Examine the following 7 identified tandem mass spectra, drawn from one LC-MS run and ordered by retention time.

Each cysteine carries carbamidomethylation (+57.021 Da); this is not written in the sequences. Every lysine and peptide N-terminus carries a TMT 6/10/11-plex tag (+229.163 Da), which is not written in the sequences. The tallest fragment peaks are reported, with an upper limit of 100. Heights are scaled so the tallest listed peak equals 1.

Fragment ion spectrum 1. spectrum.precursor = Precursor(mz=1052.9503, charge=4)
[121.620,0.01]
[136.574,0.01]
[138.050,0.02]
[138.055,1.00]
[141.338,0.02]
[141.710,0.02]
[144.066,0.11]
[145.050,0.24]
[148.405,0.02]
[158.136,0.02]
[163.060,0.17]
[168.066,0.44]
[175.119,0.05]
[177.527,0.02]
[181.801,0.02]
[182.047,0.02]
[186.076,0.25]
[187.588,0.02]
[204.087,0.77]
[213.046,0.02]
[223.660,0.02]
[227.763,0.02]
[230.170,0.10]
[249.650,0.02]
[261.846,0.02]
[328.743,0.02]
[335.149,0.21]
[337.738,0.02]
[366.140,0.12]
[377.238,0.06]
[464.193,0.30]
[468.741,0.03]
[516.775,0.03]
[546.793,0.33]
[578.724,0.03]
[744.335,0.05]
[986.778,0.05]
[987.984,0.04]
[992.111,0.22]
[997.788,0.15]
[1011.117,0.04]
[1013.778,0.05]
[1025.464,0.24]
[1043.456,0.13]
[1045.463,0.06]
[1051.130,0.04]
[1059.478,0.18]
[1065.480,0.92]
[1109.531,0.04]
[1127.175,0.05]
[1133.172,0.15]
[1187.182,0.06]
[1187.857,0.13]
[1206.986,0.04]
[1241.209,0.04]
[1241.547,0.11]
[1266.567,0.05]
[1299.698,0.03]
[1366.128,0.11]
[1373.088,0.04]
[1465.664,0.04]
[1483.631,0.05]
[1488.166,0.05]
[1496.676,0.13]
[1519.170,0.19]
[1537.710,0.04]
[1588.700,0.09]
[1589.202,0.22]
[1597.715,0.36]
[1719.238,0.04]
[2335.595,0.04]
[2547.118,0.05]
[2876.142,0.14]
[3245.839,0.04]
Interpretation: FAN[Glycan:HexNAc2Hex5]NTEGQCGTCTNDRKDECR at M+1, probability 90%
Chemical formula: C158[13C]8H269N39[15N]2O79S3
Bond coverage: 7 of 20
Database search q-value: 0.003
Measured neutral mass: 4207.772 Da (M+1 peak)
Labelled peaks: 175.119 (y(1) +R); 335.149 (y(2) +C); 464.193 (y(3) +E); 468.741 (y(5)++ +KD); 546.793 (y(6)++ +R); 1043.456 (y(15)++); 377.238 (b(1) +F); 138.055 (oxonium HexNAc fragment); 144.066 (oxonium HexNAc fragment); 168.066 (oxonium HexNAc-2H2O); 186.076 (oxonium HexNAc-H2O); 204.087 (oxonium HexNAc); 366.140 (oxonium HexHexNAc); 997.788 (Y0+++); 1065.480 (Y1+++); 1133.172 (Y2+++); 1187.182 (Y3+++); 1241.209 (Y4+++); 1597.715 (Y1++); 230.170 (whole tag); 1241.547 (Y4+++ isotope)

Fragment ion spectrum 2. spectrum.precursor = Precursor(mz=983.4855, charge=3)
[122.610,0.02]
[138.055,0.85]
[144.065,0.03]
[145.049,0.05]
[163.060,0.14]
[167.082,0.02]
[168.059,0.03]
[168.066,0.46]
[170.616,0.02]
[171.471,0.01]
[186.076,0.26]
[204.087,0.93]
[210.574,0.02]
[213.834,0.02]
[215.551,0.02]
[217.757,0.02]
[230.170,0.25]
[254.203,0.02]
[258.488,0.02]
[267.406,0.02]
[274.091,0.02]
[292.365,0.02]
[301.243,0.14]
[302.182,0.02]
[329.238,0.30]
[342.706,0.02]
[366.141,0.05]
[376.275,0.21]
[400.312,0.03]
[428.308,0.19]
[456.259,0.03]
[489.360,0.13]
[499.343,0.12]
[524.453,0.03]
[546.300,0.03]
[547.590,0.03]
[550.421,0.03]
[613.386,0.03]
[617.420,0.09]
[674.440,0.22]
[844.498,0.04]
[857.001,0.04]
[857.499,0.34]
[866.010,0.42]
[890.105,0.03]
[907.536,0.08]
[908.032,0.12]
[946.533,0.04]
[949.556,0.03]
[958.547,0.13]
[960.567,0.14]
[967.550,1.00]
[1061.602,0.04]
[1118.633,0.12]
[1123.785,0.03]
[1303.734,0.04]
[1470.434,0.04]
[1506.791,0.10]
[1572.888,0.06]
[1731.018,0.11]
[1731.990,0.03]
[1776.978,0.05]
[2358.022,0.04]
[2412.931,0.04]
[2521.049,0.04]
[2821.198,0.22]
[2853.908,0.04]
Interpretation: VVAN[Glycan:HexNAc2Hex5]GTGTQGQLK at M+1, probability 90%
Chemical formula: C115[13C]8H209N21[15N]2O58
Bond coverage: 9 of 12
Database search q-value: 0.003
Measured neutral mass: 2947.435 Da (M+1 peak)
Labelled peaks: 376.275 (y(1) +K); 489.360 (y(2) +L); 617.420 (y(3) +Q); 674.440 (y(4) +G); 960.567 (y(7) +GTQ); 1118.633 (y(9) +GT); 329.238 (b(1) +V); 428.308 (b(2) +V); 499.343 (b(3) +A); 613.386 (b(4) +N); 301.243 (a(1)); 400.312 (a(2)); 138.055 (oxonium HexNAc fragment); 144.065 (oxonium HexNAc fragment); 168.066 (oxonium HexNAc-2H2O); 186.076 (oxonium HexNAc-H2O); 204.087 (oxonium HexNAc); 366.141 (oxonium HexHexNAc); 866.010 (Y0++); 967.550 (Y1++); 1731.018 (Y0); 230.170 (whole tag)

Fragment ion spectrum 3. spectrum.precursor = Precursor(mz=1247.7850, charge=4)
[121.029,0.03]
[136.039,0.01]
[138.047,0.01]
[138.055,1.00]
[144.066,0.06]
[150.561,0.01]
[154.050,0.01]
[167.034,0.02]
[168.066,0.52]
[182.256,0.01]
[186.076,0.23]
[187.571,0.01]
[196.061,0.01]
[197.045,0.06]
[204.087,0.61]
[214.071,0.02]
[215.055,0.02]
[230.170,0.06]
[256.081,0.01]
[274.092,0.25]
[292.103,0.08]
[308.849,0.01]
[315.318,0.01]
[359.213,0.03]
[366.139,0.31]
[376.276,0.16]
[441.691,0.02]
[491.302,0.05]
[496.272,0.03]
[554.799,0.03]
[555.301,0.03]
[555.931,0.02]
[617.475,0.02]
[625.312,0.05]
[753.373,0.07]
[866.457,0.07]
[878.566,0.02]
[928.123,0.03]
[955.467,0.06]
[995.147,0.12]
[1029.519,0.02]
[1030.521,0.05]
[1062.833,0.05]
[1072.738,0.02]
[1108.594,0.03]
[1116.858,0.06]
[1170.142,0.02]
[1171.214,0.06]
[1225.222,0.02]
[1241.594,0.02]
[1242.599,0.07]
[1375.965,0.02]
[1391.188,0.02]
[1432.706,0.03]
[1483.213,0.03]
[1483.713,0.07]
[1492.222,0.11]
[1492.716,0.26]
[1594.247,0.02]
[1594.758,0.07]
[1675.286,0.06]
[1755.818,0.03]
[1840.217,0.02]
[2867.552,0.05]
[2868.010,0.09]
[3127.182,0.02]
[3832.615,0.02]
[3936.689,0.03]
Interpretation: EHEGAIYPDNTTDFQRADDK, glycosylated (about 2206 Da of glycan, composition uncertain), taking the precursor as the M+2 isotope peak, probability 90%
Measured neutral mass: 4987.111 Da
Labelled peaks: 376.276 (y(1) +K); 491.302 (y(2) +D); 1108.594 (y(7)); 554.799 (y(7)++); 359.213 (b(1) +E); 496.272 (b(2) +H); 625.312 (b(3) +E); 753.373 (b(5) +GA); 866.457 (b(6) +I); 1029.519 (b(7) +Y); 1241.594 (b(9) +PD); 138.055 (oxonium HexNAc fragment); 144.066 (oxonium HexNAc fragment); 168.066 (oxonium HexNAc-2H2O); 186.076 (oxonium HexNAc-H2O); 204.087 (oxonium HexNAc); 274.092 (oxonium NeuAc-H2O); 292.103 (oxonium NeuAc); 366.139 (oxonium HexHexNAc); 995.147 (Y1+++); 1062.833 (Y2+++); 1116.858 (Y3+++); 1492.222 (Y1++); 1755.818 (Y4++); 230.170 (whole tag); 555.301 (y(7)++ isotope); 1492.716 (Y1++ isotope)

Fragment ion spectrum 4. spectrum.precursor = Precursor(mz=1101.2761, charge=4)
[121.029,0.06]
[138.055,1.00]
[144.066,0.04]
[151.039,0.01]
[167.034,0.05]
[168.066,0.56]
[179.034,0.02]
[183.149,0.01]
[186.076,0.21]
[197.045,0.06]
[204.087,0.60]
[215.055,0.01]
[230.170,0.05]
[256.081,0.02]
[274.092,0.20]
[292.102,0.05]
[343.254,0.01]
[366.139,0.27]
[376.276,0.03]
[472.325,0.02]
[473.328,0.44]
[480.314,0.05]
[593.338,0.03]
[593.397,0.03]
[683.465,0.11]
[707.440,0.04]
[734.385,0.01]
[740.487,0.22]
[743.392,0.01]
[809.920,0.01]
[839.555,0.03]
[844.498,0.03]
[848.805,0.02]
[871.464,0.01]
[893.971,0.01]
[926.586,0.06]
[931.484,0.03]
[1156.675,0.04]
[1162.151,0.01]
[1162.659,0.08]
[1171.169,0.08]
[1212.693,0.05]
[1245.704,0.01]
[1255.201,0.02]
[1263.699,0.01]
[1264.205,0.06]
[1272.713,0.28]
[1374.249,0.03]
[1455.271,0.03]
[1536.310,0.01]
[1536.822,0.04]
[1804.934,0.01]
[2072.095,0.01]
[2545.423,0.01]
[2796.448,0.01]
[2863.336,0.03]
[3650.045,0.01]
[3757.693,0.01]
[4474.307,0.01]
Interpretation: LHINHNNLTESVGPLPK plus an N-glycan near 2061 Da; its composition is open, probability 90%
Measured neutral mass: 4401.075 Da
Labelled peaks: 376.276 (y(1) +K); 473.328 (y(2) +P); 683.465 (y(4) +PL); 740.487 (y(5) +G); 839.555 (y(6) +V); 926.586 (y(7) +S); 1156.675 (y(9) +TE); 343.254 (b(1) +L); 480.314 (b(2) +H); 593.397 (b(3) +I); 707.440 (b(4) +N); 844.498 (b(5) +H); 593.338 (b(8)++ +NNL); 743.392 (b(11)-NH3++); 138.055 (oxonium HexNAc fragment); 144.066 (oxonium HexNAc fragment); 168.066 (oxonium HexNAc-2H2O); 186.076 (oxonium HexNAc-H2O); 204.087 (oxonium HexNAc); 366.139 (oxonium HexHexNAc); 848.805 (Y1+++); 1171.169 (Y0++); 1272.713 (Y1++); 1374.249 (Y2++); 1455.271 (Y3++); 1536.310 (Y4++); 230.170 (whole tag); 1536.822 (Y4++ isotope)

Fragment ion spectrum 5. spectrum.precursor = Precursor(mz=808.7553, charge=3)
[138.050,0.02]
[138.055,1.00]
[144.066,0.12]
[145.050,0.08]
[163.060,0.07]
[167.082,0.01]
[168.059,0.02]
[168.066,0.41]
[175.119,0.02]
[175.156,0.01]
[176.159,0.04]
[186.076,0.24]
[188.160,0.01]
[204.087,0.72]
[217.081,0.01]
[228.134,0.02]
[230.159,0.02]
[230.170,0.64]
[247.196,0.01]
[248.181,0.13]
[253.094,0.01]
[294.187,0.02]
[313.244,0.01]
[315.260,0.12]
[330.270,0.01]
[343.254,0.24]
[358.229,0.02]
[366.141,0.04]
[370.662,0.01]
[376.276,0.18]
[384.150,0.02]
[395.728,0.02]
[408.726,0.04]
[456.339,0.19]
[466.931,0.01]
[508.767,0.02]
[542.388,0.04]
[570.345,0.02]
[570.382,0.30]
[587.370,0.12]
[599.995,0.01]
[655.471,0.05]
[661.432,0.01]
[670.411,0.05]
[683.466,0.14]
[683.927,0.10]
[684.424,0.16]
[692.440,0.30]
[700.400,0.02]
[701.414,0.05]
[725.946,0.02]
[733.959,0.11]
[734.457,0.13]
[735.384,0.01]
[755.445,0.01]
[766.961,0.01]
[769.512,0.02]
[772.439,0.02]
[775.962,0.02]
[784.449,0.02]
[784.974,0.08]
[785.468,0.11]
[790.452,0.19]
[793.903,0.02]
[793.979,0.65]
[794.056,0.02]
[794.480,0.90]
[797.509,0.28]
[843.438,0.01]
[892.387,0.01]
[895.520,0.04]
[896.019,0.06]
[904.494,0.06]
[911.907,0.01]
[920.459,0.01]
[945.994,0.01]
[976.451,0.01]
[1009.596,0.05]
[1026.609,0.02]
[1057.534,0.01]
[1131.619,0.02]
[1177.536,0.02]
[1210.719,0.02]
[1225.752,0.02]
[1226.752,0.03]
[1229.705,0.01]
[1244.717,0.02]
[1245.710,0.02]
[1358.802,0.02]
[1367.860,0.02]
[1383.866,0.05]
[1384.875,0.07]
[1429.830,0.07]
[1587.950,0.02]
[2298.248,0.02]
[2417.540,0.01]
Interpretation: LLNINPNK with an N-glycan of about 1038 Da, composition not settled, taking the precursor as the M+2 isotope peak, probability 90%
Measured neutral mass: 2423.244 Da
Labelled peaks: 376.276 (y(1) +K); 587.370 (y(3) +PN); 294.187 (y(3)++); 701.414 (y(4) +N); 343.254 (b(1) +L); 456.339 (b(2) +L); 570.382 (b(3) +N); 683.466 (b(4) +I); 797.509 (b(5) +N); 570.345 (y(3)-NH3); 315.260 (a(1)); 542.388 (a(3)); 655.471 (a(4)); 769.512 (a(5)); 138.055 (oxonium HexNAc fragment); 144.066 (oxonium HexNAc fragment); 168.066 (oxonium HexNAc-2H2O); 186.076 (oxonium HexNAc-H2O); 204.087 (oxonium HexNAc); 366.141 (oxonium HexHexNAc); 692.440 (Y0++); 793.979 (Y1++); 895.520 (Y2++); 1383.866 (Y0); 228.134 (internal LN); 230.170 (whole tag); 794.480 (Y1++ isotope); 896.019 (Y2++ isotope); 1384.875 (Y0 isotope)

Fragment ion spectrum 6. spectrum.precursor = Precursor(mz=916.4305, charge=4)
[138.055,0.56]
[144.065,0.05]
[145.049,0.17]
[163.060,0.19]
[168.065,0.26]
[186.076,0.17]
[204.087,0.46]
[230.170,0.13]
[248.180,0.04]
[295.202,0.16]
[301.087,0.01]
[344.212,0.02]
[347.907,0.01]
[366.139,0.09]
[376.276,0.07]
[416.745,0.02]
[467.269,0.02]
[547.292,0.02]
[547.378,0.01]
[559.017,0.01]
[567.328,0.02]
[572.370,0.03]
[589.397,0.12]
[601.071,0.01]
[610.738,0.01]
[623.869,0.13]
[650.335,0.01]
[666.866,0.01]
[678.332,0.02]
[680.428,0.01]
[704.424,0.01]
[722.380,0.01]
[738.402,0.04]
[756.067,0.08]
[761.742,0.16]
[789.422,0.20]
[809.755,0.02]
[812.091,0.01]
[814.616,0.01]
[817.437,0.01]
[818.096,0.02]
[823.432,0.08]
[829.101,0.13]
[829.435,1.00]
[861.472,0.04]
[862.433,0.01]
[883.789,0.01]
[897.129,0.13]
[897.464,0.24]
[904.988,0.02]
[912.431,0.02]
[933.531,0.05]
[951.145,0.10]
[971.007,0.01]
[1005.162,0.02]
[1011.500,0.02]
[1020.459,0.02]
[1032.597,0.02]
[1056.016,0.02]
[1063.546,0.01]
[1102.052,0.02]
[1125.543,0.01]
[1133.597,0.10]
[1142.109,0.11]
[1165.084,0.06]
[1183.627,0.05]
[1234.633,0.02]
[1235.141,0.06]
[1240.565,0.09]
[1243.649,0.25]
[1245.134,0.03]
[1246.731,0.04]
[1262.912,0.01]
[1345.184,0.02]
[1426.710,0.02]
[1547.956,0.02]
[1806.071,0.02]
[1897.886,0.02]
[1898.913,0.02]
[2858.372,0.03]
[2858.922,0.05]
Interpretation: N[Glycan:HexNAc2Hex6]MSFVNDLTVTQDGRK at M+1, probability 90%
Chemical formula: C144[13C]8H251N27[15N]2O71S
Bond coverage: 12 of 15
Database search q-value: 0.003
Measured neutral mass: 3661.693 Da (M+1 peak)
Labelled peaks: 376.276 (y(1) +K); 589.397 (y(3) +GR); 295.202 (y(3)++); 704.424 (y(4) +D); 416.745 (y(5)++ +Q); 933.531 (y(6) +T); 467.269 (y(6)++); 1032.597 (y(7) +V); 567.328 (y(8)++ +T); 1246.731 (y(9) +L); 623.869 (y(9)++); 738.402 (y(11)++ +ND); 861.472 (y(13)++ +FV); 904.988 (y(14)++ +S); 344.212 (b(1) +N); 572.370 (y(3)-NH3); 1020.459 (b(7)-NH3); 138.055 (oxonium HexNAc fragment); 144.065 (oxonium HexNAc fragment); 168.065 (oxonium HexNAc-2H2O); 186.076 (oxonium HexNAc-H2O); 204.087 (oxonium HexNAc); 366.139 (oxonium HexHexNAc); 761.742 (Y0+++); 829.435 (Y1+++); 897.129 (Y2+++); 951.145 (Y3+++); 1005.162 (Y4+++); 1142.109 (Y0++); 1243.649 (Y1++); 1345.184 (Y2++); 230.170 (whole tag); 897.464 (Y2+++ isotope)

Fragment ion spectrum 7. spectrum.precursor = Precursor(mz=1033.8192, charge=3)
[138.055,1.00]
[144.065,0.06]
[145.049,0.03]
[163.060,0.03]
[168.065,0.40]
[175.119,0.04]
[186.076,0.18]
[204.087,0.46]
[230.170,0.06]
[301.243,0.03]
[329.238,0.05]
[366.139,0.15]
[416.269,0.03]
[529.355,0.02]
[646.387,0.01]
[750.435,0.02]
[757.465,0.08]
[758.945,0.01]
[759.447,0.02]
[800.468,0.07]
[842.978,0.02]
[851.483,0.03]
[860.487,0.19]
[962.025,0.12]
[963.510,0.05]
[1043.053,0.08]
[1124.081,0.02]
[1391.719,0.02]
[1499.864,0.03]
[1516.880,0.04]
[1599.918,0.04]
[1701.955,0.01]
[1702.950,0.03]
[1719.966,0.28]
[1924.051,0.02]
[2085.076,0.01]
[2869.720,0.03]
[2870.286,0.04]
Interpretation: VSLLDN[Glycan:HexNAc3Hex6]GTLTVR at M+1, probability 90%
Chemical formula: C123[13C]4H217N20[15N]O66
Bond coverage: 6 of 11
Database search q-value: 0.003
Measured neutral mass: 3098.436 Da (M+1 peak)
Labelled peaks: 175.119 (y(1) +R); 646.387 (y(6)); 329.238 (b(1) +V); 416.269 (b(2) +S); 529.355 (b(3) +L); 757.465 (b(5) +LD); 301.243 (a(1)); 138.055 (oxonium HexNAc fragment); 144.065 (oxonium HexNAc fragment); 168.065 (oxonium HexNAc-2H2O); 186.076 (oxonium HexNAc-H2O); 204.087 (oxonium HexNAc); 366.139 (oxonium HexHexNAc); 758.945 (Y0++); 860.487 (Y1++); 962.025 (Y2++); 1043.053 (Y3++); 1124.081 (Y4++); 1516.880 (Y0); 1719.966 (Y1); 230.170 (whole tag); 759.447 (Y0++ isotope)

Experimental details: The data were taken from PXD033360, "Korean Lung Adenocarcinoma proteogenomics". The specimen is from Homo sapiens. The digesting enzyme was trypsin. The spectra come from Q Exactive, and fragmentation was by HCD.